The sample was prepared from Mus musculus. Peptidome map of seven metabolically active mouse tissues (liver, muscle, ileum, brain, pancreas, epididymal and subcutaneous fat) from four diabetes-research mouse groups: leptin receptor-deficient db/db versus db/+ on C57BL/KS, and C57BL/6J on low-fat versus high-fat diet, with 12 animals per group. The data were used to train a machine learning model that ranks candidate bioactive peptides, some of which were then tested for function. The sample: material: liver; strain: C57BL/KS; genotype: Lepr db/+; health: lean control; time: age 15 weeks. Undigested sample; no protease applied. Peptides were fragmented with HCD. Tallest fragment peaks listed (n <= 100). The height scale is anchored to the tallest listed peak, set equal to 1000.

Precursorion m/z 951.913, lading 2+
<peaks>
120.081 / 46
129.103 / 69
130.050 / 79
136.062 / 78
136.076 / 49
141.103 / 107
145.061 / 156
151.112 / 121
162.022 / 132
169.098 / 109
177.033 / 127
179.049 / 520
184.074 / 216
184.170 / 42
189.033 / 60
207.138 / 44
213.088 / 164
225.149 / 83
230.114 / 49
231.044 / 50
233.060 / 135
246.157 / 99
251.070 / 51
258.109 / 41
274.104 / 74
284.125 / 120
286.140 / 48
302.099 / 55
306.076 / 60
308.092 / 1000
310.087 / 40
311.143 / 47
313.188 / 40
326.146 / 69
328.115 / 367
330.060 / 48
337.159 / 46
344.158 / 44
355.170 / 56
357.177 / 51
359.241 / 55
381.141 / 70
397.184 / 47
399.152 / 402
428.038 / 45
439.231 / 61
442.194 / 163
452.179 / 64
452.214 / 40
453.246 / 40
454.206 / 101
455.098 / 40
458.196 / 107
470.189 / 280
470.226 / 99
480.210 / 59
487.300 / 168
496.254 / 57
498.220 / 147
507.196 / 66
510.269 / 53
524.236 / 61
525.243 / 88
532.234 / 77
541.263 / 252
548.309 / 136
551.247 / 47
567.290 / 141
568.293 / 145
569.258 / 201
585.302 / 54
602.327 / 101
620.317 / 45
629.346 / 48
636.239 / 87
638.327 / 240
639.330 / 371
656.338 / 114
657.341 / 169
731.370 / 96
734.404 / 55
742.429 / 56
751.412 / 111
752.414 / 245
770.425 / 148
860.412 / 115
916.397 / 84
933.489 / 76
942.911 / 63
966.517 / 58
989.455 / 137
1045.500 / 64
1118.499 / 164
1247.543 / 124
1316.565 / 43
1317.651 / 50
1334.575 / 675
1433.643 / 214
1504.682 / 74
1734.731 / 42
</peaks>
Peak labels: 246.16: y2; 359.24: y3; 487.30: y4; 602.33: y5; 731.37: y6; 860.41: y7; 989.46: y8; 1118.50: y9; 1247.54: y10; 1334.58: y11; 1433.64: y12; 1504.68: y13; 1734.73: y15; 916.40: y16^2; 169.10: b2; 284.13: b3; 399.15: b4; 470.19: b5; 569.26: b6; 585.30: y5-NH3; 1316.57: y11-H2O; 381.14: b4-H2O; 452.18: b5-H2O; 551.25: b6-H2O; 141.10: a2; 442.19: a5; 541.26: a6; 942.91: p-H2O^2; 286.14: internal DAV; 302.10: internal DDA; 328.12: internal PDD; 357.18: internal DQL; 498.22: internal PDDAV
Proposed sequence: APDDAVSEEEEEDQLRA (99%)
Modifications: none
Theoretical neutral mass: 1901.8127 Da
Share of listed intensity explained: 40%
Cleavages seen: 15 of 16
Source protein: Peroxisomal leader peptide-processing protease (Tysnd1, Q9DBA6)
Taxon: Mus musculus
Neutral mass: 1901.811 Da